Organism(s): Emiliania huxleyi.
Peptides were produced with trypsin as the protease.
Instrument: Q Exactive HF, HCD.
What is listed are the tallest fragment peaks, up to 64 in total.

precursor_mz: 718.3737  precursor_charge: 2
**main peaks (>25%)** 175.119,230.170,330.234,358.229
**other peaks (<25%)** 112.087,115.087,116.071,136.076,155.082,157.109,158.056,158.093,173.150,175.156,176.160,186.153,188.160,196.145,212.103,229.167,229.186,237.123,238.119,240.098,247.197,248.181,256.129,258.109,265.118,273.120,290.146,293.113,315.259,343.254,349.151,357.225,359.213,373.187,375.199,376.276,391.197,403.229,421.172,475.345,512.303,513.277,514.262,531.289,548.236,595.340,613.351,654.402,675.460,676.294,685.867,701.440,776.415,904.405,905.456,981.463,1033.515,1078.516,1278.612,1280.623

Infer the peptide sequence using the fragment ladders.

The precursor at m/z 718.3737, charge 2+, has a neutral mass of 1434.733 Da.

Reading the y ions from the C-terminus, with water plus a proton (19.018) as the start:
y1 175.119: +156.101 = R
y2 290.146: +115.027 = D
y3 403.229: +113.083 = L/I
y4 531.289: +128.060 = Q
y? 981.463: +450.174 = a gap, not read here
y? 1078.516: +97.053 = P
From the last y ion to the whole peptide (MH+): 357.22 = Q with the terminal +229.16

Starting from a proton (1.007), the b series reads from the N-terminus:
b1 358.229: +357.222 = Q with the terminal +229.16
b3 512.303: +154.074 = a gap that could be G + P
b4 613.351: +101.048 = T
b5 776.415: +163.064 = Y
b6 905.456: +129.041 = E
b7 1033.515: +128.059 = Q
What is left from the last b ion to MH+ less water: 384.21 = a gap, not read here

Across the two ladders, b 512.303 to the complement of y 981.463: 57.02 = G

The peptide that matches is [+229.1629]-QPGTYEQLDR, with a calculated mass of 1434.731 Da. The mass differences alone cannot distinguish L from I.

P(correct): 99%
Fragment matches:
m/z 230.170: whole tag
m/z 175.119: y1
m/z 358.229: b1
m/z 330.234: a1
m/z 1078.516: y9
m/z 158.093: y1-17
m/z 136.076: immonium Y
m/z 531.289: y4
m/z 613.351: b4
m/z 293.113: internal-YE
m/z 273.120: y2-17
m/z 238.119: internal-PGT-18
m/z 155.082: internal-PG
m/z 240.098: internal-EQ-18
m/z 256.129: internal-PGT
m/z 112.087: immonium R-17
m/z 905.456: b6
m/z 157.109: y1-18
m/z 1033.515: b7
m/z 548.236: internal-PGTYE
m/z 676.294: internal-PGTYEQ
m/z 513.277: y4-18
m/z 290.146: y2
m/z 595.340: b4-18
m/z 981.463: y8
m/z 421.172: internal-YEQ
m/z 403.229: y3
m/z 512.303: b3
m/z 258.109: internal-EQ
m/z 776.415: b5
m/z 265.118: internal-TY
m/z 237.123: internal-TY-28
m/z 514.262: y4-17